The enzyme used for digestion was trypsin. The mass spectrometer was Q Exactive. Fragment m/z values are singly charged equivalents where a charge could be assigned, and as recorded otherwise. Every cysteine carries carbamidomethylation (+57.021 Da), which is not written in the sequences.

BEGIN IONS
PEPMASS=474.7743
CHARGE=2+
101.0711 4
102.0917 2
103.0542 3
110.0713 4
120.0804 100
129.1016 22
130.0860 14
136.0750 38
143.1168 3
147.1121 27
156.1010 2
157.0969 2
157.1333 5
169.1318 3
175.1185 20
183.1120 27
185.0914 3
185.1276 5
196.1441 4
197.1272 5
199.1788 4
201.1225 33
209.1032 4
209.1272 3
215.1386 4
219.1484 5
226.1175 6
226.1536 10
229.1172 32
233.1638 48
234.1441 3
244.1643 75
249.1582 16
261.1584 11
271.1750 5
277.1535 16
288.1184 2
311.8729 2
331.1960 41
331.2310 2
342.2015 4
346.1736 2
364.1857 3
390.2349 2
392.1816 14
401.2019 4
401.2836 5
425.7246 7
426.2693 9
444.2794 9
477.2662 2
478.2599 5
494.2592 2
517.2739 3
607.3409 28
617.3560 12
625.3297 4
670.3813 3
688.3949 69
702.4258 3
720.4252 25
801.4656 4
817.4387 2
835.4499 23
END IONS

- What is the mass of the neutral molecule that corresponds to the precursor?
  Mass (neutral) 947.534 Da, computed as (m/z − 1.00728) × 2.

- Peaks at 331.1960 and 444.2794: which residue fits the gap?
  They sit 113.0834 apart, and that matches leucine or isoleucine (L/I) (residue mass 113.0841).

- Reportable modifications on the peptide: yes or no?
  None to report.

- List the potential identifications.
  LDLYLSPK - 0.99

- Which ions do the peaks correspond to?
  147.11 [y1]; 244.16 [y2]; 331.20 [y3]; 444.28 [y4]; 607.34 [y5]; 720.43 [y6]; 835.45 [y7]; 229.12 [b2]; 342.20 [b3]; 129.10 [y1-18]; 130.09 [y1-17]; 226.15 [y2-18]; 426.27 [y4-18]; 817.44 [y7-18]; 201.12 [a2]; 157.10 [int. SP-28]; 185.09 [int. SP]; 249.16 [int. LY-28]; 277.15 [int. LY]; 346.17 [int. YLS-18]; 364.19 [int. YLS]; 390.23 [int. LYL]; 392.18 [int. DLY]; 477.27 [int. LYLS]; 136.08 [immonium Y]

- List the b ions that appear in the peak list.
  b2 and b3.

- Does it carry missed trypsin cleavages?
  No missed cleavages.